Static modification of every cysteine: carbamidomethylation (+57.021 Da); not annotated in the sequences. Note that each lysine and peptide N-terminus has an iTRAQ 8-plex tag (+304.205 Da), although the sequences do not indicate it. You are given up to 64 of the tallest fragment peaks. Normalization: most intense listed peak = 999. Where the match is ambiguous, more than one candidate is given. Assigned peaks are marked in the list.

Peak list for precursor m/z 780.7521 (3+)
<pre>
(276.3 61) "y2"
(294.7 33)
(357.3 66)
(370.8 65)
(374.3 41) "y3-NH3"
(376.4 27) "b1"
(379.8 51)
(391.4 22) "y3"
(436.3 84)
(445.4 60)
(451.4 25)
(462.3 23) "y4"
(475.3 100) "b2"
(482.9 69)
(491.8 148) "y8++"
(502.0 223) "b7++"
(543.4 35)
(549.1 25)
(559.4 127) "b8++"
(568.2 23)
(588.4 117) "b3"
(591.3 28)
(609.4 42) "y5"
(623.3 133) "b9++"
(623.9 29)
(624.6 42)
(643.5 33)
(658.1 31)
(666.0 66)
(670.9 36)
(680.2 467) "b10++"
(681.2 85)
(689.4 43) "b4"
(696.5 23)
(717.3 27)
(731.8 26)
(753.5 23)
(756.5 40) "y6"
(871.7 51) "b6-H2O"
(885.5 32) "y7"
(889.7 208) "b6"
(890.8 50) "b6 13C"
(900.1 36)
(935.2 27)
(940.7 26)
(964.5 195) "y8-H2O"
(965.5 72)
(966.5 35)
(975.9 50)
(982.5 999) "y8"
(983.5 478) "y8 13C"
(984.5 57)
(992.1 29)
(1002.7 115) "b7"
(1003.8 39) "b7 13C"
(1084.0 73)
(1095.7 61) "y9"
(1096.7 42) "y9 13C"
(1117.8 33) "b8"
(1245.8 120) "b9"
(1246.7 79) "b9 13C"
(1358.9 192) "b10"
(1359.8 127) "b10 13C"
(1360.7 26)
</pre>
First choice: AVITSLLDQIPEM[Oxidation]FADTR [0.99]
PTMs: oxidation on M13 | Theoretical neutral mass: 2339.2350 Da | Precursor mass error: -0.2 ppm | Intensity explained: 76% | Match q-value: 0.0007 | Stretches of unproven order: S5-L6, T17-R18

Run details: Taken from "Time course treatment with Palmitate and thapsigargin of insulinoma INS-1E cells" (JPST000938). The sample material stems from Rattus rattus. The sample: material: INS-1E insulinoma cells; strain: INS-1E. Protein digestion was performed with trypsin. Measured on LTQ Orbitrap Velos (CID). Fragment m/z values are accurate only to about 0.5.